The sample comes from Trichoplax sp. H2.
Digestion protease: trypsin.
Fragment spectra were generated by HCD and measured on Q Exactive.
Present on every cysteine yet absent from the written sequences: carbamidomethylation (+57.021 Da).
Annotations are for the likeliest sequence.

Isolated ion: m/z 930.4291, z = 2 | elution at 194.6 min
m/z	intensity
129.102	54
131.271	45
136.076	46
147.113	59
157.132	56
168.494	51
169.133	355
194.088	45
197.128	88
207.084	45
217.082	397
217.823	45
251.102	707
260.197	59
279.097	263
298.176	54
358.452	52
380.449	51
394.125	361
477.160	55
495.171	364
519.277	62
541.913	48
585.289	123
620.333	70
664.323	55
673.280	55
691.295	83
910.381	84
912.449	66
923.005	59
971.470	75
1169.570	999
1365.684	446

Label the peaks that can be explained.
147.113 y(1), 260.197 y(2), 519.277 y(5), 620.333 y(6), 971.470 y(9), 1169.570 y(11), 585.289 y(11) 2+, 1365.684 y(13), 279.097 b(2), 394.125 b(3), 495.171 b(4), 691.295 b(6), 129.102 y(1)-H2O, 477.160 b(4)-H2O, 673.280 b(6)-H2O, 251.102 a(2), 169.133 internal-PV-CO, 197.128 internal-PV, 217.082 internal-DT, 298.176 internal-TPV, 136.076 imm(Y)

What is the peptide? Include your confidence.
DYDTPVPTTSYTGSDLK (0.99)

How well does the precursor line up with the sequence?
The calculated value is m/z 930.4309, and the resulting error is -1.9 ppm.

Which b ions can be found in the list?
b2, b3, b4 and b6.

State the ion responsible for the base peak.
The ion at m/z 1169.570 is y(11), corresponding to the last 11 residues (PTTSYTGSDLK), charge 1+.